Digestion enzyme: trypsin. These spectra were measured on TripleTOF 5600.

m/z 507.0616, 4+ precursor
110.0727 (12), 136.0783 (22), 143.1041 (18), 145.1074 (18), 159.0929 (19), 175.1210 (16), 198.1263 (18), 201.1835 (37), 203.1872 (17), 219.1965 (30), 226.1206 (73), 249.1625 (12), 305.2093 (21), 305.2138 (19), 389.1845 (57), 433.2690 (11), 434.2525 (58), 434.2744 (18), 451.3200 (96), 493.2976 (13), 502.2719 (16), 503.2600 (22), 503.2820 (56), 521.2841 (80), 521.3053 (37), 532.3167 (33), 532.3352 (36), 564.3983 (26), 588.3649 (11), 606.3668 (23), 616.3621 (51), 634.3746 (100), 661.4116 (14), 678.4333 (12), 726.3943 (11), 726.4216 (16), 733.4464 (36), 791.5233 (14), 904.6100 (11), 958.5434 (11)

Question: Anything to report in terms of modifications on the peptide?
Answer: Yes, namely an iTRAQ 8-plex tag on the N-terminus and an iTRAQ 8-plex tag on K12.

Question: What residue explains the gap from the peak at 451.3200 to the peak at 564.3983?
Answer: Spacing 113.0783 -> leucine or isoleucine (L/I), residue mass 113.0841.

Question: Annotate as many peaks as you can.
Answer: y(1) at 451.3200, y(2) at 564.3983, y(3) at 678.4333, y(4) at 791.5233, y(5) at 904.6100, b(1) at 434.2525, b(2) at 521.2841, b(3) at 634.3746, b(6) at 958.5434, y(3)-NH3 at 661.4116, b(3)-H2O at 616.3621, a(3) at 606.3668, tag ion at 305.2093

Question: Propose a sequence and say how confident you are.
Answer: [iTRAQ8plex]-ESIVPQYILNLK[iTRAQ8plex]
Probability correct: 0.99

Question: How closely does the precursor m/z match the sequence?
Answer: The calculated value is m/z 507.0606, and the resulting error is +2.0 ppm.

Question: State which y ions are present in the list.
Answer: y1, y2, y3, y4 and y5.